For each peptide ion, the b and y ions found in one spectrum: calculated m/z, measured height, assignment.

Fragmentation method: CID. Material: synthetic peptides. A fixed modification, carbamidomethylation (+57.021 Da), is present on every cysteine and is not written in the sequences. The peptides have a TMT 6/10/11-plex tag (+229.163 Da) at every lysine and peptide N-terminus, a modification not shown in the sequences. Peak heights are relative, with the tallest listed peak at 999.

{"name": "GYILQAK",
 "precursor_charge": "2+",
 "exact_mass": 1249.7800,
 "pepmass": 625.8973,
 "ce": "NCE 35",
 "mass": [287.192, 344.731, 376.276, 447.313, 450.255, 563.339, 575.371, 676.423, 688.456, 801.540, 804.482, 875.519, 964.603],
 "RelativeIntensity": [230, 10, 579, 659, 779, 799, 719, 679, 999, 470, 569, 340, 150],
 "ion": ["b_1", "y_4^2", "y_1", "y_2", "b_2", "b_3", "y_3", "b_4", "y_4", "y_5", "b_5", "b_6", "y_6"]}

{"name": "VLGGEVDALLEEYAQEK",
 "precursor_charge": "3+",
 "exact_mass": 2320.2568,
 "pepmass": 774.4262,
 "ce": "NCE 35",
 "mass": [329.239, 376.276, 434.242, 442.323, 499.344, 505.318, 563.285, 619.827, 633.377, 685.408, 704.414, 784.477, 867.477, 899.504, 970.541, 996.520, 997.020, 1083.625, 1125.562, 1196.709, 1238.647, 1325.751, 1454.794, 1617.857, 1688.894],
 "RelativeIntensity": [43, 999, 22, 43, 22, 956, 22, 22, 977, 65, 586, 65, 369, 65, 239, 217, 87, 478, 109, 348, 22, 130, 130, 43, 43],
 "ion": ["b_1", "y_1", "y_5^2", "b_2", "b_3", "y_2", "y_7^2", "y_8^2", "y_3", "b_5", "y_4", "b_6", "y_5", "b_7", "b_8", "y_6", "y_16^2", "b_9", "y_7", "b_10", "y_8", "b_11", "b_12", "b_13", "b_14"]}

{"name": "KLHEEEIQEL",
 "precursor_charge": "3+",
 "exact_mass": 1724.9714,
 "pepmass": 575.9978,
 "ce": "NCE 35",
 "mass": [261.145, 389.203, 483.810, 548.332, 612.853, 669.395, 733.424, 797.946],
 "RelativeIntensity": [28, 14, 28, 14, 84, 479, 999, 324],
 "ion": ["y_2", "y_3", "b_4^2", "b_5^2", "b_6^2", "b_7^2", "b_8^2", "b_9^2"]}

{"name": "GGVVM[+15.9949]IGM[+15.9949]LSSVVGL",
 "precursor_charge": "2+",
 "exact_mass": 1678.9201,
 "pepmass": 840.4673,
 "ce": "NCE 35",
 "mass": [288.192, 387.260, 443.282, 474.292, 542.350, 561.324, 674.408, 689.385, 802.469, 821.444, 859.491, 878.465, 991.549, 1006.526, 1119.610, 1138.585, 1206.642, 1237.653, 1293.674, 1392.743, 1393.743],
 "RelativeIntensity": [125, 62, 250, 62, 562, 437, 187, 687, 999, 187, 125, 250, 250, 375, 500, 375, 250, 125, 187, 312, 187],
 "ion": ["y_3", "y_4", "b_3", "y_5", "b_4", "y_6", "y_7", "b_5", "b_6", "y_8", "b_7", "y_9", "y_10", "b_8", "b_9", "y_11", "b_10", "y_12", "b_11", "b_12", "y_14"]}

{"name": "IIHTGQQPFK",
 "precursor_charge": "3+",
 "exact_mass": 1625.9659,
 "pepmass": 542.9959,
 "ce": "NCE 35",
 "mass": [262.176, 297.202, 310.702, 343.254, 347.726, 374.731, 376.276, 438.761, 440.266, 456.338, 504.295, 517.795, 523.344, 552.822, 593.397, 620.397, 626.356, 694.445, 748.456, 751.466, 879.525, 933.536, 1007.584],
 "RelativeIntensity": [10, 20, 110, 10, 50, 20, 150, 10, 240, 50, 799, 50, 100, 10, 170, 999, 30, 40, 50, 60, 70, 10, 30],
 "ion": ["y_2^2", "b_3^2", "y_3^2", "b_1", "b_4^2", "y_4^2", "y_1", "y_5^2", "b_6^2", "b_2", "b_7^2", "y_7^2", "y_2", "b_8^2", "b_3", "y_3", "b_9^2", "b_4", "y_4", "b_5", "b_6", "y_6", "b_7"]}

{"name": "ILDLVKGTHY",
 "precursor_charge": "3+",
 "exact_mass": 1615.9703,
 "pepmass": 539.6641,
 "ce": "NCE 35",
 "mass": [182.081, 239.108, 319.140, 343.254, 417.737, 420.188, 456.338, 467.271, 477.209, 523.813, 570.891, 571.365, 581.327, 599.402, 637.869, 649.926, 684.449, 718.456, 783.518, 834.467],
 "RelativeIntensity": [10, 10, 270, 40, 130, 20, 30, 50, 130, 519, 420, 999, 10, 190, 30, 989, 180, 90, 80, 50],
 "ion": ["y_1", "y_4^2", "y_2", "b_1", "y_5^2", "y_3", "b_2", "y_6^2", "y_4", "y_7^2", "b_6^2", "b_3", "y_8^2", "b_7^2", "y_9^2", "b_8^2", "b_4", "b_9^2", "b_5", "y_5"]}

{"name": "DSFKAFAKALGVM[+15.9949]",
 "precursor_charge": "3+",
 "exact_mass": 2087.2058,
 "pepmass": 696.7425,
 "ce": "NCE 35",
 "mass": [322.143, 345.197, 432.229, 435.227, 468.781, 504.300, 577.834, 579.298, 613.353, 755.465, 791.982, 827.500, 828.999, 863.522, 872.515, 884.042, 912.553, 934.559, 936.555, 962.087, 1007.593, 1081.628, 1154.661],
 "RelativeIntensity": [45, 272, 45, 45, 318, 363, 545, 136, 272, 45, 500, 454, 227, 227, 454, 636, 545, 999, 182, 727, 45, 91, 45],
 "ion": ["y_3", "b_1", "b_2", "y_4", "b_4^2", "b_5^2", "b_6^2", "b_3", "b_7^2", "y_10^2", "b_8^2", "b_9^2", "y_11^2", "y_6", "y_12^2", "b_10^2", "b_11^2", "y_7", "b_4", "b_12^2", "b_5", "y_8", "b_6"]}

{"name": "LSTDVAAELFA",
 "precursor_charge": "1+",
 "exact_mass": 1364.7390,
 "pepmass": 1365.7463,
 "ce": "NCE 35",
 "mass": [430.286, 531.334, 646.361, 745.429, 816.466, 887.504, 1016.546, 1129.630, 1276.699],
 "RelativeIntensity": [10, 20, 529, 260, 370, 370, 999, 999, 679],
 "ion": ["b_2", "b_3", "b_4", "b_5", "b_6", "b_7", "b_8", "b_9", "b_10"]}

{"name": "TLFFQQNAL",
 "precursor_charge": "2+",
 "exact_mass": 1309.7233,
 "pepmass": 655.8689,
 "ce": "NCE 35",
 "mass": [317.182, 444.302, 445.241, 573.299, 591.370, 720.367, 738.439, 866.497, 867.436, 994.556, 1108.599],
 "RelativeIntensity": [16, 48, 48, 63, 999, 63, 95, 127, 79, 63, 32],
 "ion": ["y_3", "b_2", "y_4", "y_5", "b_3", "y_6", "b_4", "b_5", "y_7", "b_6", "b_7"]}

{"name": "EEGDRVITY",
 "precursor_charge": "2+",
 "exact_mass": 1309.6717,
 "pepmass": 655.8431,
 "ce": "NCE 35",
 "mass": [283.129, 359.213, 396.213, 408.706, 458.240, 488.255, 495.281, 514.782, 545.277, 565.306, 651.382, 660.304, 766.409, 816.405, 823.431, 915.473, 952.473, 1028.557, 1129.605],
 "RelativeIntensity": [282, 397, 26, 999, 512, 781, 26, 794, 166, 999, 256, 948, 38, 38, 551, 38, 397, 128, 26],
 "ion": ["y_2", "b_1", "y_3", "b_5^2", "b_6^2", "b_2", "y_4", "b_7^2", "b_3", "b_8^2", "y_5", "b_4", "y_6", "b_5", "y_7", "b_6", "y_8", "b_7", "b_8"]}